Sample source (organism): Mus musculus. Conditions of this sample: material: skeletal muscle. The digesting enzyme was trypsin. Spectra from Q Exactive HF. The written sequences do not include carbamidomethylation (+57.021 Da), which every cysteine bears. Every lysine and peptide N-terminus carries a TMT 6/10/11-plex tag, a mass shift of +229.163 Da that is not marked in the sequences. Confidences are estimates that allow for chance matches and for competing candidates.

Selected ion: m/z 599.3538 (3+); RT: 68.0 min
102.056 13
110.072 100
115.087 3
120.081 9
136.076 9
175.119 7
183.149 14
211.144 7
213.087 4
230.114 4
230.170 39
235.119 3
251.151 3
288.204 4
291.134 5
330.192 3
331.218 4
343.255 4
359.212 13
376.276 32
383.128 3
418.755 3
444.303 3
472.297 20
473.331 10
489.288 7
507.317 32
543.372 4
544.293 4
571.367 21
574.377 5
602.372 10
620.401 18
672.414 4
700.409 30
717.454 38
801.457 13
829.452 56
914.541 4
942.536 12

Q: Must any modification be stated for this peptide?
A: No.

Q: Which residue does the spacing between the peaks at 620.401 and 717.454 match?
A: Subtraction gives 97.053, which matches the residue mass of proline (P) (97.053).

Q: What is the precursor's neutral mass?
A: (m/z − 1.00728) × 3 = 1795.040 Da.

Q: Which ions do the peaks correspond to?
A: 376.276 y1 | 507.317 y2 | 620.401 y3 | 717.454 y4 | 359.212 b1 | 472.297 b2 | 571.367 b3 | 700.409 b4 | 829.452 b5 | 942.536 b6 | 331.218 a1 | 444.303 a2 | 543.372 a3 | 672.414 a4 | 801.457 a5 | 914.541 a6 | 183.149 internal PL-CO | 211.144 internal PL | 235.119 internal HP | 251.151 internal LH | 102.056 imm. E | 110.072 imm. H | 230.170 whole tag

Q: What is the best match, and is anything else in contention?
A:
  ELVEELHPLMK | very strong

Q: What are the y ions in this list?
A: y1, y2, y3 and y4.

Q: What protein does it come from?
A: Protein furry homolog (Fry, E9Q8I9), residues 1000 to 1010.

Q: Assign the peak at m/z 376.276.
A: It is y1 at m/z 376.276: the last residue (K), charge 1+.

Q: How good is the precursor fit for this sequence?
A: The m/z calculates to 599.3513, so the error is +4.2 ppm.